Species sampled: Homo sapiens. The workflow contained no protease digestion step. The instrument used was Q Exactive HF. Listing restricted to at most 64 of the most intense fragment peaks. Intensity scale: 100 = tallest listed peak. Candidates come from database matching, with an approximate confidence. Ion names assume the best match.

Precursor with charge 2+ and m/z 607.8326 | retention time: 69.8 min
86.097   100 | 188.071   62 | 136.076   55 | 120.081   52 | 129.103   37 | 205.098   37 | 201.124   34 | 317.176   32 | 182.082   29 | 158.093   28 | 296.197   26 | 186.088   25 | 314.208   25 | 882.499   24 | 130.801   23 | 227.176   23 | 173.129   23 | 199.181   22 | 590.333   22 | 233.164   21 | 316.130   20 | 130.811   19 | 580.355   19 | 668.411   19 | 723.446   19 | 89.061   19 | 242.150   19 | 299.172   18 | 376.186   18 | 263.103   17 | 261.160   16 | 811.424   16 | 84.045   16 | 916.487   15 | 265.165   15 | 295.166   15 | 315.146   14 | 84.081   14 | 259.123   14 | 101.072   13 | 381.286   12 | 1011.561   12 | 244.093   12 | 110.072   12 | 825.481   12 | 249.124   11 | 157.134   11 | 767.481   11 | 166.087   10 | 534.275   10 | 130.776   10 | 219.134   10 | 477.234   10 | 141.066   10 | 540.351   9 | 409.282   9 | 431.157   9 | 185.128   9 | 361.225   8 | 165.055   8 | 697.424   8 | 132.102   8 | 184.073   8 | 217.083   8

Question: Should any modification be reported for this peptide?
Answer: No, there is none to report.

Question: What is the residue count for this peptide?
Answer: 10 residues long.

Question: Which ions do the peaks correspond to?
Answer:
mz,ion
84.045,Q-17 immonium
84.081,K-17 immonium
86.097,L/I immonium
101.072,Q immonium
158.093,a2
186.088,b2
205.098,y1
299.172,b3
315.146,y2-18
316.130,y2-17
431.157,y3-17
540.351,b5
668.411,b6
767.481,b7
882.499,b8
916.487,y7
1011.561,y8-18

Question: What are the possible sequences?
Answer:
* NALKLQVDQW (99%)

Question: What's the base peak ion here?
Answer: The peak at m/z 86.097 is L/I immonium: the immonium ion of leucine or isoleucine.

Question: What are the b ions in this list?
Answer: b2, b3, b5, b6, b7 and b8.

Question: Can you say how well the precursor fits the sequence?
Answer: Calculated m/z 607.8300 implies an error of +4.2 ppm.